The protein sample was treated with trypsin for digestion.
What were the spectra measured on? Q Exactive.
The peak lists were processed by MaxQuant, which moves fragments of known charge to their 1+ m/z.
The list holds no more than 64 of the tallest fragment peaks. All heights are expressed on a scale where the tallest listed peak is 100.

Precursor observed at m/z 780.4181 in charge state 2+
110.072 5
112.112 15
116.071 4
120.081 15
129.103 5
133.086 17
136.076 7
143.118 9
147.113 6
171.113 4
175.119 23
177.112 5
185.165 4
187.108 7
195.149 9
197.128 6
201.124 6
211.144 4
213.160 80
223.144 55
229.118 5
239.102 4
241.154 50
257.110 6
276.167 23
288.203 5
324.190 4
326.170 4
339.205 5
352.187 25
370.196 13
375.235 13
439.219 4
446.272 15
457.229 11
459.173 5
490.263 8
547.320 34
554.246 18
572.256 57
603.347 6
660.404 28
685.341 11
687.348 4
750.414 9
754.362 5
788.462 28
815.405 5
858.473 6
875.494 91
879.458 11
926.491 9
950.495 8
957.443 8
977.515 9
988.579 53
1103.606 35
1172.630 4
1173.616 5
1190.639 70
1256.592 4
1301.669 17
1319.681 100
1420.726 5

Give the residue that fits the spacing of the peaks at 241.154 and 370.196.
Observed 129.042, residue mass 129.043, matched to glutamate (E).

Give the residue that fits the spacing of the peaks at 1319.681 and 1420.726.
They sit 101.045 apart, and that matches threonine (T) (residue mass 101.048).

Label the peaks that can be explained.
175.119 [y(1)], 288.203 [y(2)], 375.235 [y(3)], 446.272 [y(4)], 547.320 [y(5)], 660.404 [y(6)], 788.462 [y(7)], 875.494 [y(8)], 988.579 [y(9)], 1103.606 [y(10)], 1190.639 [y(11)], 1319.681 [y(12)], 1420.726 [y(13)], 241.154 [b(2)], 370.196 [b(3)], 457.229 [b(4)], 572.256 [b(5)], 685.341 [b(6)], 858.473 [y(8)-NH3], 1172.630 [y(11)-H2O], 1173.616 [y(11)-NH3], 1301.669 [y(12)-H2O], 223.144 [b(2)-H2O], 352.187 [b(3)-H2O], 439.219 [b(4)-H2O], 554.246 [b(5)-H2O], 754.362 [b(7)-H2O], 112.112 [a(1)], 213.160 [a(2)], 201.124 [internal LS], 229.118 [internal DL]

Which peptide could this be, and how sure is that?
* (+26)-ITESDLSQLTASIR (confidence 85%)